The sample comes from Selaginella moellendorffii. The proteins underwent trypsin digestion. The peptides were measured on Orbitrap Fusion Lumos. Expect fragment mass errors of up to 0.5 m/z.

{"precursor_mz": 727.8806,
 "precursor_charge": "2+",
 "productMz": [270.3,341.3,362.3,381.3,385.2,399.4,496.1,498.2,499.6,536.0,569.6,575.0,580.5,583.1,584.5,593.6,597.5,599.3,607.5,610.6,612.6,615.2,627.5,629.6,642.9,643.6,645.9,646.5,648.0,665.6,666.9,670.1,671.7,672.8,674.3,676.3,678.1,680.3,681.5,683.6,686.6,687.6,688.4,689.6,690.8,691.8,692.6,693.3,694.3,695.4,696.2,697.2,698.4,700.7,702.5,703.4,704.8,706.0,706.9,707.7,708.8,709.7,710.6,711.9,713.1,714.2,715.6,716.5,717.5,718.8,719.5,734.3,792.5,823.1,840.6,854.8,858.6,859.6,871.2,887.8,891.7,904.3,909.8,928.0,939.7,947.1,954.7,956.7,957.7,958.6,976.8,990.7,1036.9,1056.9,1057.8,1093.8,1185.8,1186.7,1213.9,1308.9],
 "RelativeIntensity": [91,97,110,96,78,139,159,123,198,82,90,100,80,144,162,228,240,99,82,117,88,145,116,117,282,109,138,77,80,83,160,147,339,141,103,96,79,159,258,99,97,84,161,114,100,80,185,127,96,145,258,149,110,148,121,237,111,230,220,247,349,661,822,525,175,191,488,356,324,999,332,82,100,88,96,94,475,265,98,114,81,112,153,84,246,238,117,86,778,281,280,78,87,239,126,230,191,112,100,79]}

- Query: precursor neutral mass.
  Neutral mass = 2 × (m/z − 1.00728) = 1453.747 Da.

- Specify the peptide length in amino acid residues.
  Peptide length = 14 residues.

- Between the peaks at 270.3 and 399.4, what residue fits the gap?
  The gap comes to 129.1. The residue that fits is glutamate (E), residue mass 129.0.

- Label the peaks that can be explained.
  parent-H2O^2+: 718.8
y9: 957.7
y8: 858.6
y13^2+: 671.7
y9 13C: 958.6
y8 13C: 859.6
b6: 597.5
b10: 1093.8
y11^2+: 593.6
y5: 499.6
y11: 1185.8
b4: 399.4
y11 13C: 1186.7
y4: 362.3
y8-H2O: 840.6
b4-H2O: 381.3
b3: 270.3
a6: 569.6
b9: 956.7
b6-NH3: 580.5
b13: 1308.9

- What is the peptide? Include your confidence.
  IGVEVVETEHGASK
Confidence: very strong
Other candidates: none found

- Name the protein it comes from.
  N-carbamoylputrescine amidase (SELMODRAFT_185983, D8T6U8), residues 217 to 230; it is shared, with other genes numbering 1.

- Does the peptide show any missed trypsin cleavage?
  Missed cleavages: none.